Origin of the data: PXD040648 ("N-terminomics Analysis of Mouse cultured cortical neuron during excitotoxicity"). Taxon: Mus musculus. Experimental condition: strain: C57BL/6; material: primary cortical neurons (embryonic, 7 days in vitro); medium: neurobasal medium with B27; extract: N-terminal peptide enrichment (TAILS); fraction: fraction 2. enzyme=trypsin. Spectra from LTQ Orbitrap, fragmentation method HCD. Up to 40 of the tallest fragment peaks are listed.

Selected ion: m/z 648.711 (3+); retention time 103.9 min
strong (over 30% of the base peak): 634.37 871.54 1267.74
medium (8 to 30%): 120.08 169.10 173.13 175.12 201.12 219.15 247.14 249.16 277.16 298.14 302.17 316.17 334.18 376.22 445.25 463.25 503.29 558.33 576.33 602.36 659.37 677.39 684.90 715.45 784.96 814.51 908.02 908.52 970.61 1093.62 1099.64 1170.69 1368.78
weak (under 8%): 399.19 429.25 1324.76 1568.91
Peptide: [+28.0313]-TFVSITPAEVGVLVGK[+28.0313]DR
Probability: 0.90
Alternatives: none in contention
Matched intensity: 99% | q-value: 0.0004 | Residues the ladder does not order: G15-D17
Ions assigned: y12 (1267.74), y8 (871.54), y12^2 (634.37), y6 (715.45), y9 (970.61), a2 (249.16), b6 (677.39), y1 (175.12), PAE internal (298.14), y5 (602.36), b2 (277.16), y13 (1368.78), y13^2 (684.90), y4 (503.29), FV-CO internal (219.15), y10 (1099.64), b5-H2O (558.33), y17^2 M+1 (908.52), FVS-H2O internal (316.17), b4 (463.25), b6-H2O (659.37), F immonium (120.08), FVS internal (334.18), b3 (376.22), y7 (814.51), y15^2 (784.96), b4-H2O (445.25), SI-CO internal (173.13), SIT internal (302.17), FV internal (247.14), b5 (576.33), y11 (1170.69), PA internal (169.10), y17^2 (908.02), SI internal (201.12), y3-NH3 (429.25), y15 (1568.91), b13-H2O (1324.76), TPAE internal (399.19)